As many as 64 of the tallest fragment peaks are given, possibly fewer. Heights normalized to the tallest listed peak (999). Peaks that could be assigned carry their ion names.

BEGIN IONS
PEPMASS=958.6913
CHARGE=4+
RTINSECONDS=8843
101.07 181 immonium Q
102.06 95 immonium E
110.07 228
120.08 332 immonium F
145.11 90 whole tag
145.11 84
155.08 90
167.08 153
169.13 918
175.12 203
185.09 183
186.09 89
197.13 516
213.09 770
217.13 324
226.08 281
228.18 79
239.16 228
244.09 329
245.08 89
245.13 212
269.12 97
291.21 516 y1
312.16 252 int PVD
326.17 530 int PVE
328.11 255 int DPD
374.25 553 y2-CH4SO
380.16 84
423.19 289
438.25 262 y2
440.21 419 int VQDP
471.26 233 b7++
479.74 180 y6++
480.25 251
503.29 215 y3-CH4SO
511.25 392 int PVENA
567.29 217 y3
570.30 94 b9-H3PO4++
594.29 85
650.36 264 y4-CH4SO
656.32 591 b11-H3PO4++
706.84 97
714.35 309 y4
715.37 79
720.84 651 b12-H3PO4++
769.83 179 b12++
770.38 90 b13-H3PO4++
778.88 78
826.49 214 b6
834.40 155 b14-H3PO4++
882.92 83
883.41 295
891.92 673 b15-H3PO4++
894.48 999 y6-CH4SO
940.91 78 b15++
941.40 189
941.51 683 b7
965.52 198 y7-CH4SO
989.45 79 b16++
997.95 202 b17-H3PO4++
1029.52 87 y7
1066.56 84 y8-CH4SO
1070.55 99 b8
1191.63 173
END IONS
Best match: [iTRAQ4plex]-LERSPVDES[Phospho]GDEVQDPDVPVENATAPFFEM[Oxidation]K[iTRAQ4plex] (99%)
PTMs: an iTRAQ 4-plex tag on the N-terminus, phosphorylation on S9, oxidation on M30 and an iTRAQ 4-plex tag on K31; Formula: C157[13C]6H252N39[15N]2O61PS; Precursor mass error: -3.0 ppm; Matched intensity: 61%; Backbone bonds with an ion: 12 of 30; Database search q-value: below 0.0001

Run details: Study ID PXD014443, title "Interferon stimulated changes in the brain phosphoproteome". Organism of origin: Mus musculus. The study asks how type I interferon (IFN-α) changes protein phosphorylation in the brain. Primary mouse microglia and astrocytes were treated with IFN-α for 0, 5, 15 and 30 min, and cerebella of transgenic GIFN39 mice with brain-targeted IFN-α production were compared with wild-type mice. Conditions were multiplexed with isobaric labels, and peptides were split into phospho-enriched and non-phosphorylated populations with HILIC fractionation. Sample conditions: material: primary astrocytes; extract: singly phosphorylated peptides; fraction: 2. Protein digestion was performed with trypsin. The measurements were made on Q Exactive.